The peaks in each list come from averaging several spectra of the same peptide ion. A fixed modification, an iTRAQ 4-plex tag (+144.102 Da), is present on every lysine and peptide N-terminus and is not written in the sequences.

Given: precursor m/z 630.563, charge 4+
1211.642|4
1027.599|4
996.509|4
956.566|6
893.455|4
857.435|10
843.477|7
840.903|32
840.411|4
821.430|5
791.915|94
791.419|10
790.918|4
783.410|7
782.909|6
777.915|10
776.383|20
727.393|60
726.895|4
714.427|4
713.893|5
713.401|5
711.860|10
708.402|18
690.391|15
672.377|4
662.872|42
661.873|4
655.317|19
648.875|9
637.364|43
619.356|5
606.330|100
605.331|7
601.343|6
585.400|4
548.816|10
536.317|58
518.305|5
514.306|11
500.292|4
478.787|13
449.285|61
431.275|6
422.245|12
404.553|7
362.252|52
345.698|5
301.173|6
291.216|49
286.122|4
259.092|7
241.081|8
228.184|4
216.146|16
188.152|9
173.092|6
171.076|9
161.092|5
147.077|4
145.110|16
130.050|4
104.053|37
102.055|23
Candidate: APKEELAS(ph)DLEEMATSSAK
Assignment confidence: 99%
Mods: phosphorylation on S8
Elemental formula: C95[13C]9H176N24[15N]3O40PS
Calculated monoisotopic mass: 2518.2239 Da
Backbone bonds with an ion: 15 of 18
Taxon: Mus musculus
Order taken from the database: P2-K3, S8-D9
Explained peaks:
| m/z | ion |
|---|---|
| 102.055 | immonium E |
| 104.053 | immonium M |
| 145.110 | tag ion |
| 173.092 | int. AT |
| 188.152 | a1 |
| 216.146 | b1 |
| 241.081 | int. EE-H2O |
| 259.092 | int. EE |
| 291.216 | y1 |
| 345.698 | y6-H2O 2+ |
| 362.252 | y2 |
| 422.245 | b5 2+ |
| 431.275 | y3-H2O |
| 449.285 | y3 |
| 478.787 | b6 2+ |
| 514.306 | b7 2+ |
| 518.305 | y4-H2O |
| 536.317 | y4 |
| 548.816 | b8-H3PO4 2+ |
| 585.400 | b3 |
| 606.330 | b9-H3PO4 2+ |
| 619.356 | y5-H2O |
| 637.364 | y5 |
| 655.317 | b9 2+ |
| 662.872 | b10-H3PO4 2+ |
| 690.391 | y6-H2O |
| 708.402 | y6 |
| 711.860 | b10 2+ |
| 727.393 | b11-H3PO4 2+ |
| 776.383 | b11 2+ |
| 791.915 | b12-H3PO4 2+ |
| 821.430 | y7-H2O |
| 840.411 | p 3+ |
| 840.903 | b12 2+ |
| 843.477 | b5 |
| 857.435 | b13-H3PO4 2+ |
| 956.566 | b6 |
| 1027.599 | b7 |
| 1211.642 | b9-H3PO4 |

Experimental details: Source organism: Mus musculus. Dissociation method: HCD.